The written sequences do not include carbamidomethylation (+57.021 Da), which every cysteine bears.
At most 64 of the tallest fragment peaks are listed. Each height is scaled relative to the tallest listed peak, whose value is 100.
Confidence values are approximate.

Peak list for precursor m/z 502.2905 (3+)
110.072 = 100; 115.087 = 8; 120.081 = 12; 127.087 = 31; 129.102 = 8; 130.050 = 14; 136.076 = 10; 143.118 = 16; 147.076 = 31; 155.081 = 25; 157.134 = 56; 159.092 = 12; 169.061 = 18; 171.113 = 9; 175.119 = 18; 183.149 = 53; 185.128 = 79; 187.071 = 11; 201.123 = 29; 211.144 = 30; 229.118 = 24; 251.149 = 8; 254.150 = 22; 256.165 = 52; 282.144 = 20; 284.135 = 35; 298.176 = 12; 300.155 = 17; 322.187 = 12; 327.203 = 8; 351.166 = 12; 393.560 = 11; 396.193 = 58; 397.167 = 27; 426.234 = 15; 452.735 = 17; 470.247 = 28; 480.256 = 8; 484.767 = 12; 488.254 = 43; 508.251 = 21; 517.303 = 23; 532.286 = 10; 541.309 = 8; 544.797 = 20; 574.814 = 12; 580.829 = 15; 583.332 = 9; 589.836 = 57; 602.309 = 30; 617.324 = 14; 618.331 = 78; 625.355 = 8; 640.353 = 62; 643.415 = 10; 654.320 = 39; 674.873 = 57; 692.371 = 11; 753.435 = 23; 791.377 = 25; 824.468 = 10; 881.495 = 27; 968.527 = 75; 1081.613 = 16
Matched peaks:
- 110.072: imm(H)
- 185.128: b2
- 968.527: y10
- 640.353: y6
- 589.836: y12²⁺
- 157.134: a2
- 183.149: int PL-CO
- 256.165: b3
- 211.144: int PL
- 201.123: int LS
- 470.247: y4
- 881.495: y9
- 753.435: y7
- 175.119: y1
- 1081.613: y11
- 143.118: int IG-CO
- 426.234: int PLSGA
- 580.829: y12-H2O²⁺
- 298.176: int PLS
- 484.767: y10²⁺
- 824.468: y8
- 171.113: int IG
- 583.332: y5
- 625.355: y13²⁺
- 327.203: b4
- 541.309: y11²⁺
Plausible peptides:
1) LAAAPLSGAIGIGHTR	99%
Mass error: -1.7 ppm
Cleavages seen: 12 of 15
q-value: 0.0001
Protein match: Glutamine--fructose-6-phosphate aminotransferase [isomerizing] (glmS, A0ABX6EL91)

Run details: Organism: Methylocystis hydrogenophila. The sample: strain: SC2; material: cells. The protease here was trypsin. The mass spectrometer used for acquisition was Q Exactive.